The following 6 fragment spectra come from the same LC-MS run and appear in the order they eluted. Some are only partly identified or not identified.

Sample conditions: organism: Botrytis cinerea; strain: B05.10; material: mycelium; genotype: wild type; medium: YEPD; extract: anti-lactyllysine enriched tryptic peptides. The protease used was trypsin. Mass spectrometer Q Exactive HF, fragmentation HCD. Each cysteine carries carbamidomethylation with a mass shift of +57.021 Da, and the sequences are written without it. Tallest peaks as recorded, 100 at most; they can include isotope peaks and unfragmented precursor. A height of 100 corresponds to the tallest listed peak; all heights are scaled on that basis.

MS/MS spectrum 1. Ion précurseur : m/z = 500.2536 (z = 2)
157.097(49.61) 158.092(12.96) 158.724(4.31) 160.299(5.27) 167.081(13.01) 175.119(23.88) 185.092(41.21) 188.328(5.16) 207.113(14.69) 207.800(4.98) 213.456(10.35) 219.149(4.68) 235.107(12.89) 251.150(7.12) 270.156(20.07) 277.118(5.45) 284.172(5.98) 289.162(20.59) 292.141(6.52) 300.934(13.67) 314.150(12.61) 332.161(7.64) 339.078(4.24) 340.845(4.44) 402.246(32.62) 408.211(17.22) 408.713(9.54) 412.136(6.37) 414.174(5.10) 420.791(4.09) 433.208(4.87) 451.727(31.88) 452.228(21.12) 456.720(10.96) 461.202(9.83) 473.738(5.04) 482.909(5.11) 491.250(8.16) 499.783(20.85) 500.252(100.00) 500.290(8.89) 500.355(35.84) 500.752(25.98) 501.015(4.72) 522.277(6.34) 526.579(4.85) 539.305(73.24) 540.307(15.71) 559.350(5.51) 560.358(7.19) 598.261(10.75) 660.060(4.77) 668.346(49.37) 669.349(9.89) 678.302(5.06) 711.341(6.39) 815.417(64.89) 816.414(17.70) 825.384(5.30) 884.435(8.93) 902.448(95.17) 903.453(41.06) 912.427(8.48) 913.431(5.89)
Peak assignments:
ion	m/z
y1	175.12
y2	289.16
y3	402.25
y4	539.31
y4^2+	270.16
y5	668.35
y6	815.42
y6^2+	408.21
y7	902.45
y7^2+	451.73
b2	185.09
b3	332.16
b4	461.20
b5	598.26
b6	711.34
b7	825.38
y1-17	158.09
y4-17	522.28
y7-18	884.44
b2-18	167.08
b3-18	314.15
a2	157.10
a4	433.21
parent-18^2+	491.25
parent^2+	500.25
int SF-28	207.11
int SF	235.11
int HL	251.15
int FE	277.12
int FEH	414.17
y6^2+ isotope	408.71
y7^2+ isotope	452.23
parent^2+ isotope	500.75
y4 isotope	540.31
y5 isotope	669.35
y6 isotope	816.41
y7 isotope	903.45
Interpretation: PSFEHLNR (near certain, 99%)
Mods: none | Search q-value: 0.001 | Precursor neutral mass: 998.493 Da | Stretches of unproven order: none

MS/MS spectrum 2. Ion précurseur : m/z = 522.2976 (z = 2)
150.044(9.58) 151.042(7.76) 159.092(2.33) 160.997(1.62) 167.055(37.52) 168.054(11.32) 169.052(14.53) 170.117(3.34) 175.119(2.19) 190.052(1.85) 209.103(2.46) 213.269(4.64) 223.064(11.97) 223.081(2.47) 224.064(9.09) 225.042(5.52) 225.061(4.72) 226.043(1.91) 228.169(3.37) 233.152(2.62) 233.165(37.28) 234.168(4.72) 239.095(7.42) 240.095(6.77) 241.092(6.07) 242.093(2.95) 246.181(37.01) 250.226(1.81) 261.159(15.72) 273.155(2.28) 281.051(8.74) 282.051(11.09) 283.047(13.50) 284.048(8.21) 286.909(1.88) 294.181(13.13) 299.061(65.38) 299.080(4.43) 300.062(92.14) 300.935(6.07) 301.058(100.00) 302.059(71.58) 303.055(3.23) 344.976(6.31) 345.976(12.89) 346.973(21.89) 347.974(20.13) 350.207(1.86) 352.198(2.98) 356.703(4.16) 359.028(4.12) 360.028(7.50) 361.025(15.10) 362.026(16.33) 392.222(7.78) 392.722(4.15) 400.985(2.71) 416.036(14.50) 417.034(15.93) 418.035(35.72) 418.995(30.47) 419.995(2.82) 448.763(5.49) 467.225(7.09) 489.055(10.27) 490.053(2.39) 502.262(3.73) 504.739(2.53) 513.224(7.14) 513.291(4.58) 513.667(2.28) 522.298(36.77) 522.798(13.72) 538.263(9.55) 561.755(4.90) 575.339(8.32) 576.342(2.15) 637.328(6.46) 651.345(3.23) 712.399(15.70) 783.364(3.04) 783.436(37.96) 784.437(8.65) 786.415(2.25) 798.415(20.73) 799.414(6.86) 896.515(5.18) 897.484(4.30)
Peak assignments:
ion	m/z
y2	246.18
y4	575.34
y5	712.40
y5^2+	356.70
y6	783.44
y6^2+	392.22
y7	896.52
y7^2+	448.76
b2	261.16
b6	798.42
b7	897.48
y2-18	228.17
a2	233.17
parent-18^2+	513.29
parent^2+	522.30
int HK(hib)D	467.23
int AHK(hib)D	538.26
a2 isotope	234.17
y6^2+ isotope	392.72
parent^2+ isotope	522.80
y4 isotope	576.34
y6 isotope	784.44
b6 isotope	799.41
Interpretation: FLAHK(hib)DVK (very likely, 90%)
Mods: hydroxyisobutyrylation on K5 | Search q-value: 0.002 | Precursor neutral mass: 1042.581 Da | Stretches of unproven order: K5-D6

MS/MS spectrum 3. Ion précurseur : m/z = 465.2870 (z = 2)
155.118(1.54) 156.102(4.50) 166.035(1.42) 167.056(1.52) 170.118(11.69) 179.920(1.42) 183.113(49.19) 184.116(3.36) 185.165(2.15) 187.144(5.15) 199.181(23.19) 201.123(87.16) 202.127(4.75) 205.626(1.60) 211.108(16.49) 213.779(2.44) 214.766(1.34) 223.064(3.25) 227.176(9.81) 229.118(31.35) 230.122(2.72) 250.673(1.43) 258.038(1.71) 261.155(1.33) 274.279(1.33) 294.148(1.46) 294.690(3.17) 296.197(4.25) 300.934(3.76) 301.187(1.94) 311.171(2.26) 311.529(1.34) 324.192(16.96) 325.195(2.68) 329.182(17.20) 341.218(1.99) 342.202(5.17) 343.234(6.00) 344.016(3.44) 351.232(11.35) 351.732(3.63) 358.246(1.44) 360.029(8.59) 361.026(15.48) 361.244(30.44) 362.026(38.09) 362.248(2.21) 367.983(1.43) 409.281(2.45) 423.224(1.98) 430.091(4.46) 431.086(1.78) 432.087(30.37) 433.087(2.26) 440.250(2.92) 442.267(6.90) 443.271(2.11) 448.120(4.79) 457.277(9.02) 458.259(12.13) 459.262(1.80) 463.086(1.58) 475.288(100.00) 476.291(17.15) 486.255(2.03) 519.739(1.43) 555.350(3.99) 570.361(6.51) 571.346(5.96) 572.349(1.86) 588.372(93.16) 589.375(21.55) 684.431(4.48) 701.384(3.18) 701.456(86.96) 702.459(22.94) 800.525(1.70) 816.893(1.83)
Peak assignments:
ion	m/z
y2	361.24
y3	475.29
y4	588.37
y4^2+	294.69
y5	701.46
y5^2+	351.23
y6	800.53
b2	229.12
b3	342.20
y2-18	343.23
y3-18	457.28
y3-17	458.26
y4-18	570.36
y4-17	571.35
y5-17	684.43
b2-18	211.11
b3-18	324.19
a2	201.12
int LL-28	199.18
int LL	227.18
int NK(hib)-28	301.19
int NK(hib)	329.18
int LLN	341.22
int LNK(hib)	442.27
int LLNK(hib)	555.35
a2 isotope	202.13
b2 isotope	230.12
b3-18 isotope	325.20
y5^2+ isotope	351.73
y2 isotope	362.25
int LNK(hib) isotope	443.27
y3-17 isotope	459.26
y3 isotope	476.29
y4-17 isotope	572.35
y4 isotope	589.38
y5 isotope	702.46
Interpretation: EVLLNK(hib)K (toss-up, 40%) / EVILNK(hib)K (toss-up, 40%) / EVLLNKK(hib) (long shot, 10%)
Precursor neutral mass: 928.559 Da

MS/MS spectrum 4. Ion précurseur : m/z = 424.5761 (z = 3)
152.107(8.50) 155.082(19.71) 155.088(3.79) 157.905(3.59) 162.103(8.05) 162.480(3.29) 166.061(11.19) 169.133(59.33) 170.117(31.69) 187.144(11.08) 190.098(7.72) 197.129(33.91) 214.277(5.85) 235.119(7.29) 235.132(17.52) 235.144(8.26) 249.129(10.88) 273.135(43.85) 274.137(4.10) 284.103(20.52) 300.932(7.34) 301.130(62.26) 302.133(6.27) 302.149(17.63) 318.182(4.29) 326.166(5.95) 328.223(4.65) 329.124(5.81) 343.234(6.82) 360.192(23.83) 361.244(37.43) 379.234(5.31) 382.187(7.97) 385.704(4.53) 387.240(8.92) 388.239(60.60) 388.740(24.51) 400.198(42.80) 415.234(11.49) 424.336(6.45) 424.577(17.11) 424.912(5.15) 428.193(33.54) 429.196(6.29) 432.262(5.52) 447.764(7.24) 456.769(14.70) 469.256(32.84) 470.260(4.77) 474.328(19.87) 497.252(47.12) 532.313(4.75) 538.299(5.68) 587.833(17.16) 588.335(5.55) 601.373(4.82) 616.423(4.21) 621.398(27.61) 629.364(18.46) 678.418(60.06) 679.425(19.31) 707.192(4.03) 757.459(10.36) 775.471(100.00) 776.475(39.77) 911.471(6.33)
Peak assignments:
ion	m/z
y2	361.24
y3	474.33
y4	621.40
y5	678.42
y6	775.47
y6^2+	388.24
y7^2+	456.77
y8^2+	538.30
y9^2+	587.83
b2	197.13
b3	360.19
b4	497.25
b4^2+	249.13
b6^2+	326.17
b8	911.47
y2-18	343.23
a2	169.13
a4	469.26
parent^3+	424.58
int PG	155.08
int HP	235.12
int YH-28	273.14
int YH	301.13
int PGF	302.15
int GFL	318.18
int LK(hib)	328.22
int VYH	400.20
int PGFL	415.23
int GFLK(hib)	532.31
int PGFLK(hib)	629.36
int YH-28 isotope	274.14
int YH isotope	302.13
y6^2+ isotope	388.74
parent^3+ isotope	424.91
a4 isotope	470.26
y9^2+ isotope	588.34
y5 isotope	679.43
y6 isotope	776.48
Interpretation: PVYHPGFLK(hib)K (very likely, 90%)
Mods: hydroxyisobutyrylation on K9 | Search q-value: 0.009 | Precursor neutral mass: 1270.706 Da | Stretches of unproven order: K9-K10

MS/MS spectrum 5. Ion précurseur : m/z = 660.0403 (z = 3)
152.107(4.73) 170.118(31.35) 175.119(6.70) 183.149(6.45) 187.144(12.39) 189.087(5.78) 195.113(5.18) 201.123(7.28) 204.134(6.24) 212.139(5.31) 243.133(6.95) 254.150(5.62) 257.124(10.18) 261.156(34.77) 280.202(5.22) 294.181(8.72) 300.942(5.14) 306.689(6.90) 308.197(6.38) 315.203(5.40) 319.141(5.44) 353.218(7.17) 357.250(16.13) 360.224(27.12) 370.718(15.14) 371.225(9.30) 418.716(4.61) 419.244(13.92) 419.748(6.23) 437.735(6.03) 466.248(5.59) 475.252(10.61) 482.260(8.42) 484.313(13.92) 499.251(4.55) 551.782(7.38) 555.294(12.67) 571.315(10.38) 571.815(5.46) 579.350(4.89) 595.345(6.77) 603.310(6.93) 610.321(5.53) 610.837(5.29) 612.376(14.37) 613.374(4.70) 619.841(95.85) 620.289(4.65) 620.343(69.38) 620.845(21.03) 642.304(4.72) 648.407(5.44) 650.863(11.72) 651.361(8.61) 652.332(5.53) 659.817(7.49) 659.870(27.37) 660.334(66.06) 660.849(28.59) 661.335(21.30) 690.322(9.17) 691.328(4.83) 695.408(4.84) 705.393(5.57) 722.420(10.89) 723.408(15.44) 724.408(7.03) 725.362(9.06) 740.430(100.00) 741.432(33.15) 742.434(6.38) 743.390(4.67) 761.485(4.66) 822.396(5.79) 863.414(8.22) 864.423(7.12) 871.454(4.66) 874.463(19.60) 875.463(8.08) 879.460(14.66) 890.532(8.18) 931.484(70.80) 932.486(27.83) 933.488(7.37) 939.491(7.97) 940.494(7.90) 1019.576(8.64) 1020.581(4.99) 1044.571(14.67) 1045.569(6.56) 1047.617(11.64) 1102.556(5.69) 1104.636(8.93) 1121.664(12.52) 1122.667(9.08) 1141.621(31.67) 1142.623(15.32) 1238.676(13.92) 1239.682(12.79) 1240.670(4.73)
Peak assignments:
ion	m/z
y2	204.13
y3	261.16
y4	360.22
y5	475.25
y6	603.31
y8	874.46
y8^2+	437.74
y9	931.48
y9^2+	466.25
y10	1044.57
y11	1141.62
y11^2+	571.32
y12	1238.68
y12^2+	619.84
b3	371.23
b4	484.31
b5	612.38
b5^2+	306.69
b6	740.43
b6^2+	370.72
b7^2+	419.24
b9	1047.62
b10	1104.64
y12-18^2+	610.84
b3-18	353.22
b5-17	595.35
b6-18	722.42
b6-17	723.41
int PP	195.11
int LE	243.13
int QQ	257.12
int PPL	308.20
int EIQQ	499.25
int PPLGK(hib)	579.35
b7^2+ isotope	419.75
y11^2+ isotope	571.82
b5 isotope	613.37
y12^2+ isotope	620.34
y12^2+ 2nd isotope	620.85
b6-17 isotope	724.41
b6 isotope	741.43
b6 2nd isotope	742.43
y8 isotope	875.46
y9 isotope	932.49
y9 2nd isotope	933.49
y10 isotope	1045.57
y11 isotope	1142.62
y12 isotope	1239.68
Interpretation: KLEIQQPPLGK(hib)GQDVGGK (very likely, 90%)
Mods: hydroxyisobutyrylation on K11 | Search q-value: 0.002 | Precursor neutral mass: 1977.099 Da | Stretches of unproven order: K1-E3, K11-G12, G17-K18

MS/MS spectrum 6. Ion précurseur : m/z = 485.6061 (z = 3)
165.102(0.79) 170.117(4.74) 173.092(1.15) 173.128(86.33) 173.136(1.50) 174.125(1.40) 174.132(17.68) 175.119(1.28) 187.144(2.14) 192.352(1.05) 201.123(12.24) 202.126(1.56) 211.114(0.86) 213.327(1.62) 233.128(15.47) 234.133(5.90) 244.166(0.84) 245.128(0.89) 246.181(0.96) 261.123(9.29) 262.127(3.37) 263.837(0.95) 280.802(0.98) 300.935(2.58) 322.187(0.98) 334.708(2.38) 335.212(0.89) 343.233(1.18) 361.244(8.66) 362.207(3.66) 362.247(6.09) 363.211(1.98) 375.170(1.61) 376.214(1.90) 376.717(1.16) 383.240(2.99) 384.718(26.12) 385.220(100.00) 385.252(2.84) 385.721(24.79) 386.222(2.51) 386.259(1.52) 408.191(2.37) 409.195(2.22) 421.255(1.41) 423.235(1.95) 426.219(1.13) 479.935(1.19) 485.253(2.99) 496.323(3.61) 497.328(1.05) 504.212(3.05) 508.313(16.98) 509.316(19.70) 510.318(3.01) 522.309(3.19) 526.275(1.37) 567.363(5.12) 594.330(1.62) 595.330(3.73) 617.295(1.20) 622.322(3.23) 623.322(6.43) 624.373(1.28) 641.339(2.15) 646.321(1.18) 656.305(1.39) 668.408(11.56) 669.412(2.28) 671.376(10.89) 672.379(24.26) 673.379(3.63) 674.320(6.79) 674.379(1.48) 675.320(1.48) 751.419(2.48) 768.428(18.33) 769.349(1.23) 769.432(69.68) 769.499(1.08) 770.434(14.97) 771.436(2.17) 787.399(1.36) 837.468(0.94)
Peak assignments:
ion	m/z
y2	246.18
y3	383.24
y4	496.32
y5	567.36
y6	668.41
y6^2+	334.71
b2	375.17
b3	504.21
b4	617.30
b5	674.32
b6	787.40
b5-18	656.31
a5	646.32
parent-17^3+	479.94
y6^2+ isotope	335.21
y4 isotope	497.33
y6 isotope	669.41
b5 isotope	675.32
Interpretation: CK(hib)ELGITALHVK (toss-up, 40%)
Precursor neutral mass: 1453.796 Da